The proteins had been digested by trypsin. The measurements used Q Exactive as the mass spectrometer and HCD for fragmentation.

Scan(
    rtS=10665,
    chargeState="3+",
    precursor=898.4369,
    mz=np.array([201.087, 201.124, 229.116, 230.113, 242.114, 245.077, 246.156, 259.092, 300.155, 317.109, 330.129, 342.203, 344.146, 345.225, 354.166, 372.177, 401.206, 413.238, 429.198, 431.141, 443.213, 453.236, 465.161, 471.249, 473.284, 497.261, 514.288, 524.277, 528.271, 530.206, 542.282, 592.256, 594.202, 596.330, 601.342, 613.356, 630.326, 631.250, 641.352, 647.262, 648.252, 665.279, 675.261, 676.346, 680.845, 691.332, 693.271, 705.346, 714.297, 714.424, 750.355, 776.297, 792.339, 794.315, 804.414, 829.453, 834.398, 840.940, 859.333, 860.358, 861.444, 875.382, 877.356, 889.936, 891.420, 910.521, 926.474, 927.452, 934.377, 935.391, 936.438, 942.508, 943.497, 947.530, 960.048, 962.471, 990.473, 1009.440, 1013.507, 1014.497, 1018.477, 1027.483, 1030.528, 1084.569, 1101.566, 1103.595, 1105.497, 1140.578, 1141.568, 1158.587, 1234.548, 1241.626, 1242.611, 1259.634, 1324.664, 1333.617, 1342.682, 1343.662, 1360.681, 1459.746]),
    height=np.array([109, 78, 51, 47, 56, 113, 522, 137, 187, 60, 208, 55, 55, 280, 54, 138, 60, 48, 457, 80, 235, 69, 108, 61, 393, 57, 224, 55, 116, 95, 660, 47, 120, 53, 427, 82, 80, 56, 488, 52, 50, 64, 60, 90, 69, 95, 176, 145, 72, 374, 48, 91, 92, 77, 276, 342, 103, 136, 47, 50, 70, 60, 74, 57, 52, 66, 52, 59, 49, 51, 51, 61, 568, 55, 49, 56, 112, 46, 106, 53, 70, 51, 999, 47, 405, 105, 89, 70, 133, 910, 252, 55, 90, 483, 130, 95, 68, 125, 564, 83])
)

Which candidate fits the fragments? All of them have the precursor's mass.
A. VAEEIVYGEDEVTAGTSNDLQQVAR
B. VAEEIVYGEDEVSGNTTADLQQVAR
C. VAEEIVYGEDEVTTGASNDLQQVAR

VAEEIVYGEDEVTTGASNDLQQVAR, candidate C. Count of matched b and y ions: 23 for A, 19 for B and 25 for C.

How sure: near certain
Fragment assignments: internal AE (201.087); internal VT (201.124); internal TGA (230.113); internal ED (245.077); y2 (246.156); internal EE (259.092); b3 (300.155); internal SND (317.109); internal AEE (330.129); internal EIV (342.203); internal DEV (344.146); y3 (345.225); internal EEI-H2O (354.166); internal EEI (372.177); a4 (401.206); b4 (429.198); internal GEDE (431.141); internal AEEI (443.213); internal YGED (465.161); internal EEIV (471.249); y4 (473.284); a5 (514.288); b5-H2O (524.277); b5 (542.282); y5 (601.342); a6 (613.356); y12++ (630.326); b6 (641.352); y13++ (680.845); y6 (714.424); b7 (804.414); y7 (829.453); b8 (861.444); y8-NH3 (926.474); y18-H2O++ (936.438); y8 (943.497); b9 (990.473); y9-NH3 (1013.507); y9 (1030.528); y10 (1101.566); b10 (1105.497); y11-H2O (1140.578); y11-NH3 (1141.568); y11 (1158.587); b11 (1234.548); y12-H2O (1241.626); y12-NH3 (1242.611); y12 (1259.634); b12 (1333.617); y13-H2O (1342.682); y13-NH3 (1343.662); y13 (1360.681); y14 (1459.746)